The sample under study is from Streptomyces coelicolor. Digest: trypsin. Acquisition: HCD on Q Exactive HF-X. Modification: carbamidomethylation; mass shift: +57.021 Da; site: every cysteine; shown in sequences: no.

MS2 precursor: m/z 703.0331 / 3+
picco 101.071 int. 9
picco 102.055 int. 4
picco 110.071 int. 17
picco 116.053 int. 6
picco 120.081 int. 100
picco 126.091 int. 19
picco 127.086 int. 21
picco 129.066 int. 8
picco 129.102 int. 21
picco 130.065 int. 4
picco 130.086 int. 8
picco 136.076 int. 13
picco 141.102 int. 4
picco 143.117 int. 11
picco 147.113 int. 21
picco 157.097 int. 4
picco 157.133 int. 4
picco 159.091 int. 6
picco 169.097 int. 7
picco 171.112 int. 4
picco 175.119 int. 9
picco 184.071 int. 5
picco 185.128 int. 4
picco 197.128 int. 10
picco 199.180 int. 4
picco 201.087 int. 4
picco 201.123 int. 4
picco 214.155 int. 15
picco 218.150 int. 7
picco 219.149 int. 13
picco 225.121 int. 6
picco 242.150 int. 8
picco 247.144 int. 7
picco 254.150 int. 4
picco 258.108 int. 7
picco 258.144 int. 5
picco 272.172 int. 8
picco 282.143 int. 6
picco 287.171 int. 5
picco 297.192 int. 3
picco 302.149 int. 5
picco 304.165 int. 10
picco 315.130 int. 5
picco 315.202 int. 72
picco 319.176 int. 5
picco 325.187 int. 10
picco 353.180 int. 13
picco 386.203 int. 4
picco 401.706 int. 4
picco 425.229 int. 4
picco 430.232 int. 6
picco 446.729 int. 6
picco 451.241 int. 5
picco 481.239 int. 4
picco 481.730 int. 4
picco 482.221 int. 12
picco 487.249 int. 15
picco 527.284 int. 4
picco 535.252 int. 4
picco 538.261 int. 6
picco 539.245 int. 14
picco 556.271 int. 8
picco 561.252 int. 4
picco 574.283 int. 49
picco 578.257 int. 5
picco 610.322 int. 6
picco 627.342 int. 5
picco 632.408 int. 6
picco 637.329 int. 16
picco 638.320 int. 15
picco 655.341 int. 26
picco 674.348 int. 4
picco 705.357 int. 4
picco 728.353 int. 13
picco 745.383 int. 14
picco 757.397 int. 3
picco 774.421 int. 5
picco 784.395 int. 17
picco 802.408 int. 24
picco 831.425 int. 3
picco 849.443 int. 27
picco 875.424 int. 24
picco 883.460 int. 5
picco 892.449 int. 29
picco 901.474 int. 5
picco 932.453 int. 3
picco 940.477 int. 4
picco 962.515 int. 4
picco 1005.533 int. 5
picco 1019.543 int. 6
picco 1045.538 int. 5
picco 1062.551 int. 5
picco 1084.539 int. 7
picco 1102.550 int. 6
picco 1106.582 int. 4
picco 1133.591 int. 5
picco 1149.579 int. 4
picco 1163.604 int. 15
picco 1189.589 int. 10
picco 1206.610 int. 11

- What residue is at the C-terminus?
  K, lysine.

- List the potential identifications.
  QLGAEGVFVGSGIFK[Carbamyl]SGDPAK (90%)

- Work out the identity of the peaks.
  120.081,imm F
315.202,y3
574.283,y6
892.449,y8
655.341,b7
875.424,y8-17
802.408,b8
129.102,y1-18
147.113,y1
784.395,b8-18
637.329,b7-18
638.320,b7-17
487.249,y5
214.155,a2
745.383,y7
539.245,b6-17
728.353,y7-17
353.180,b4-17
219.149,internal VF-28
482.221,b5-17
1206.610,y12
143.117,internal LG-28
304.165,internal GVF
1189.589,y12-17
101.071,a1
242.150,b2
130.086,y1-17
556.271,b6
129.066,internal GA
1084.539,b12-18
218.150,y2
258.108,internal GAE
169.097,internal PA
247.144,internal VF
225.121,b2-17
430.232,y4
538.261,b6-18
1102.550,b12
282.143,b3-17
446.729,y8^2
1045.538,b11
319.176,internal FK[Carbamyl]
627.342,a7
315.130,internal GAEG
883.460,b9-18
1062.551,y10
901.474,b9
258.144,internal SGI
1005.533,y9
1149.579,y11
171.112,internal LG
201.087,internal AE
102.055,imm E
141.102,internal PA-28
201.123,y2-17
481.239,b5-18
157.097,internal GV
297.192,y3-18

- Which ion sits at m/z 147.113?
  m/z 147.113 = y1; the last residue (K), charge 1+.

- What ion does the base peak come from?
  mz=120.081; ion=imm F; description=the immonium ion of phenylalanine

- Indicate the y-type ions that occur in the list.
  y1, y2, y3, y4, y5, y6, y7, y8, y9, y10, y11 and y12.